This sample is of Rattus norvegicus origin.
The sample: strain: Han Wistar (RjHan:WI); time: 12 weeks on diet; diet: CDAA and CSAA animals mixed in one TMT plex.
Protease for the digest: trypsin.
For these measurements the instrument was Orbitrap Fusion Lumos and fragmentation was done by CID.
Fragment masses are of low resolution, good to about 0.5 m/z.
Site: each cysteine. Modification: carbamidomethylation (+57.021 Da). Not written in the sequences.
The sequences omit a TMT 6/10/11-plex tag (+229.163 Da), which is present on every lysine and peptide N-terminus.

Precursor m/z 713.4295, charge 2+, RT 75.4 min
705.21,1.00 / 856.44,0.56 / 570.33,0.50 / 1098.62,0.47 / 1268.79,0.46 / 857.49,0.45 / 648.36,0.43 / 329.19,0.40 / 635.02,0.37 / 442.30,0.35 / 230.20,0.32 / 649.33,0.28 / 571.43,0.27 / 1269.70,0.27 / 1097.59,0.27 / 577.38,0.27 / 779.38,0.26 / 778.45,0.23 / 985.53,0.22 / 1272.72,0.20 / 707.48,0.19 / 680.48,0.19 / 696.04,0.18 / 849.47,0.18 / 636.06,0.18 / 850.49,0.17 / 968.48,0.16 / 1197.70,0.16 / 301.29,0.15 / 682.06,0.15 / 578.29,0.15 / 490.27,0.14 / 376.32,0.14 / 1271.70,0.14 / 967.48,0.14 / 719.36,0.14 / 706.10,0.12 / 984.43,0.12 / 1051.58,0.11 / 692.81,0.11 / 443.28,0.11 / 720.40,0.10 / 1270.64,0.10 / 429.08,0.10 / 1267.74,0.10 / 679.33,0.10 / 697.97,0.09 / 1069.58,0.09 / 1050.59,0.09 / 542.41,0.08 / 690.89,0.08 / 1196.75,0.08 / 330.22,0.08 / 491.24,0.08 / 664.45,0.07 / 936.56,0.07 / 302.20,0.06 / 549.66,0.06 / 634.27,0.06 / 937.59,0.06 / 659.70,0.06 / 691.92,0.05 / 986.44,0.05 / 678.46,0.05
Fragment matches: 376.32 [y1] | 490.27 [y2] | 577.38 [y3] | 648.36 [y4] | 719.36 [y5] | 856.44 [y6] | 984.43 [y7] | 1097.59 [y8] | 329.19 [b1] | 442.30 [b2] | 570.33 [b3] | 707.48 [b4] | 778.45 [b5] | 849.47 [b6] | 936.56 [b7] | 1050.59 [b8] | 967.48 [y7-NH3] | 301.29 [a1] | 542.41 [a3] | 705.21 [precursor-NH3²⁺] | 443.28 [b2 iso1]
Peptide: VLQHAASNK (confident)
Mass error: -4.3 ppm
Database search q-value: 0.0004
Protein's organism: Rattus norvegicus
Residues the ladder does not order: none